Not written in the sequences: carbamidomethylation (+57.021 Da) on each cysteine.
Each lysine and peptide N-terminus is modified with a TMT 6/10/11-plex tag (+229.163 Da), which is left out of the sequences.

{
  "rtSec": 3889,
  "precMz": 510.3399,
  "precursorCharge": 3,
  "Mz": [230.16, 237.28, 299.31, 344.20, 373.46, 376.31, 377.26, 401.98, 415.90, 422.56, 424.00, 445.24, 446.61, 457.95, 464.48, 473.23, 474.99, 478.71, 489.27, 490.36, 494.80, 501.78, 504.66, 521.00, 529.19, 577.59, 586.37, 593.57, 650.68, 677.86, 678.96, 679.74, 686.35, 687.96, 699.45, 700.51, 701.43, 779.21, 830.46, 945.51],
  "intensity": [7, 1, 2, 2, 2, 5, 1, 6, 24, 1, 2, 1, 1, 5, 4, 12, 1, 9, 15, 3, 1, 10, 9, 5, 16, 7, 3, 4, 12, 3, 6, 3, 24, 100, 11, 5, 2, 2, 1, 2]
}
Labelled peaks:
415.90	b3++
529.19	y5++
489.27	y2
473.23	b2
699.45	y4
504.66	p-H2O+++
577.59	b6++
521.00	b5++
376.31	y1
700.51	y4 13C
593.57	y6++
464.48	b4++
490.36	y2 13C
344.20	b1
377.26	y1 13C
Best match: NEKPILK, 0.90
Mods: only the fixed ones; Chemical formula: C62[13C]12H128N13[15N]3O17; Precursor error: +1.4 ppm; Intensity explained: 37%; Neutral mass: 1527.998 Da; Order not shown by the fragments: none

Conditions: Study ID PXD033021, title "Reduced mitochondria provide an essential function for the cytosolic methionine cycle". Organism(s): Paratrimastix pyriformis. Conditions of this sample: material: cells; tmt channels: differential centrifugation subcellular fractions (LOPIT). The peptides result from digestion with trypsin. Acquired on Orbitrap Fusion with CID. Fragment m/z values are accurate only to about 0.5.